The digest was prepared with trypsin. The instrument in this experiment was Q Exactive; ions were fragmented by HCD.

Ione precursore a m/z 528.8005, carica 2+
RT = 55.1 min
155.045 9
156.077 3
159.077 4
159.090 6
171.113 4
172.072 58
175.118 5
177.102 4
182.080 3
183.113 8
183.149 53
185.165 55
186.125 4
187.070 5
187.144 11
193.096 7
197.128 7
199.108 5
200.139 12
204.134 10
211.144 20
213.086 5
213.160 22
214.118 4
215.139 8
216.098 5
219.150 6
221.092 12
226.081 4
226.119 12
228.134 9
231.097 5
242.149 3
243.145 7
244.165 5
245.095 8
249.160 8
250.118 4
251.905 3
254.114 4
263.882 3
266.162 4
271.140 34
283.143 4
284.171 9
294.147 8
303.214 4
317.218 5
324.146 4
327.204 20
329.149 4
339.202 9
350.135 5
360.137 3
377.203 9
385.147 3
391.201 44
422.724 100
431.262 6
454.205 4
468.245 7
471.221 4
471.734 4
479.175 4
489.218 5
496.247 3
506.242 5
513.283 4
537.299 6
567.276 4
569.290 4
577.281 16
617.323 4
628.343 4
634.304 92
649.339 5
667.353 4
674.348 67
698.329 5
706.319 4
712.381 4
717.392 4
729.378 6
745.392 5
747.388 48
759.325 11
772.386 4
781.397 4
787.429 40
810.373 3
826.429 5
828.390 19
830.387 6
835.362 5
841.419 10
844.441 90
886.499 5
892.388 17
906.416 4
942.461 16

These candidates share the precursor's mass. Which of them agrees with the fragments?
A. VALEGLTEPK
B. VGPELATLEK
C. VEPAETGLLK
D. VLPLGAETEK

VLPLGAETEK, labeled D.

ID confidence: near certain
Peak labels:
422.72 → y8++
634.30 → y6
844.44 → y8
185.17 → a2
747.39 → y7
213.16 → b2
577.28 → y5
339.20 → int PLGA
377.20 → y3
468.25 → int PLGAE
729.38 → y7-H2O
489.22 → y4-NH3
826.43 → y8-H2O
506.24 → y4
569.29 → int PLGAET
242.15 → int LGA
360.14 → int ETE
Probable second peptide in the scan: GNVLGADNLGK [z=2] - b2 172.07, y2 204.13, b3 271.14, y3 317.22, y4 431.26, y6 617.32, y7 674.35, y8 787.43, y9 886.50